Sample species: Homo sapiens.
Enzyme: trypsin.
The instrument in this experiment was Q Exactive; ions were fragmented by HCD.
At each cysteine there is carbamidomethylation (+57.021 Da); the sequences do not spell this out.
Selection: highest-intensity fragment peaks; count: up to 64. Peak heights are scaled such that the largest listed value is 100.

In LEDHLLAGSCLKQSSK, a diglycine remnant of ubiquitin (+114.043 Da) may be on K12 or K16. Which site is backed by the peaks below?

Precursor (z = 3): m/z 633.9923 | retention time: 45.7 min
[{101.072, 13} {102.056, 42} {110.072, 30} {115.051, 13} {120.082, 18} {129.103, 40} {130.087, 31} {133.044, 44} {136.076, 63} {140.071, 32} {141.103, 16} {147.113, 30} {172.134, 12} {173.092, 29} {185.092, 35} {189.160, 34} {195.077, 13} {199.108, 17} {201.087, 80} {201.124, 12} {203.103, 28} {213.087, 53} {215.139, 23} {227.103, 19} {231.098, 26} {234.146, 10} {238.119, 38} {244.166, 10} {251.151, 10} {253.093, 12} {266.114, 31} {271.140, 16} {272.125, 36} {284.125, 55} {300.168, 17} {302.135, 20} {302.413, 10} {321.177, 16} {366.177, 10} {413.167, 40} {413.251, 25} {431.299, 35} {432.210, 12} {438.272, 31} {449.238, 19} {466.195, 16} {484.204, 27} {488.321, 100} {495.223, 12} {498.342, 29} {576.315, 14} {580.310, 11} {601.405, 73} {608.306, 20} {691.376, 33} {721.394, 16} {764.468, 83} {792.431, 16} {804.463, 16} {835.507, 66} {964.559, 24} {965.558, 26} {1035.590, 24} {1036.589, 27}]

The evidence from y1+ at 147.113, y3+ at 321.177 and y4+ at 449.238 fits K12 and not K16. The modification is located at K12, i.e. LEDHLLAGSCLK(gg)QSSK.

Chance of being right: 99%
Peak annotations: 147.113: y1+ +K, 234.146: y2+ +S, 321.177: y3+ +S, 449.238: y4+ +Q, 691.376: y5+ +K(gg), 804.463: y6+ +L, 495.223: b4+, 608.306: b5+ +L, 721.394: b6+ +L, 792.431: b7+ +A, 129.103: y1-H2O+, 130.087: y1-NH3+, 432.210: y4-NH3+, 215.139: a2+, 580.310: a5+, 101.072: immonium Q, 102.056: immonium E, 110.072: immonium H, 133.044: immonium C(cam)